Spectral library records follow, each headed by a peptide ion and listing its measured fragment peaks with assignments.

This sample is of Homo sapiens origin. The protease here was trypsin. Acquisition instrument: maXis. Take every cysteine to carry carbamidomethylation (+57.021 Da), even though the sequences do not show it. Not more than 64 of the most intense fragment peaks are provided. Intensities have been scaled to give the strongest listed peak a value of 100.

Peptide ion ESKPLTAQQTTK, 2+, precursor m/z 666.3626
309.159 1
327.163 3 b3-H2O
345.177 2 b3
349.208 2 y3
537.297 1 b5-H2O
595.318 1
605.318 4 y5
615.046 1
617.341 1
620.343 1
625.341 1
639.351 2
656.371 2 b6
659.360 2
676.365 4 y6
777.410 8 y7
899.199 1
955.548 1
965.511 1 b9-H2O
970.532 2 y9-NH3
987.547 56 y9
1021.505 2
1048.548 2
1066.566 1 b10-H2O
1086.557 1
1099.610 2
1115.648 17 y10
1167.600 2 b11-H2O
1202.670 7 y11
1204.636 1
1295.686 8
1313.706 83
1331.716 100 precursor
How sure: 0.99

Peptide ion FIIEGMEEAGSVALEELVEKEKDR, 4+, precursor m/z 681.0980
233.167 15 a2
261.164 13 b2
278.106 9
299.744 7
300.145 18
318.115 10
329.145 7
418.251 8
443.213 8 int. ALEE
503.286 11 b4
538.292 9
541.282 8
545.251 7
547.275 15 y4
558.185 10
560.270 28
562.285 8
573.805 6
585.994 7
591.652 8 y16³⁺
593.337 10
595.279 16
597.811 7
625.370 9
627.832 8
632.298 6
638.339 10
658.348 14 y5-NH3
671.676 9
675.376 9 y5
678.678 9
684.360 10
689.286 13
691.344 8 b6
722.373 13
729.900 51 y12²⁺
767.318 7
779.427 18 y13²⁺
821.402 13
822.959 8 y14²⁺
823.447 19
868.156 8
879.465 7
903.486 8 y7
911.468 7
936.435 7
949.435 7 b8
951.481 24 y17²⁺
975.546 11
1015.554 9
1020.480 17 b9
1146.525 7 b11-H2O
1148.628 6
1150.500 9
1387.714 45
1459.752 69
1701.900 100 y15
1772.928 81 y16
1872.998 15
2030.022 28
2220.103 19
2346.198 13
2348.116 14 y21
2700.310 12
How sure: 0.99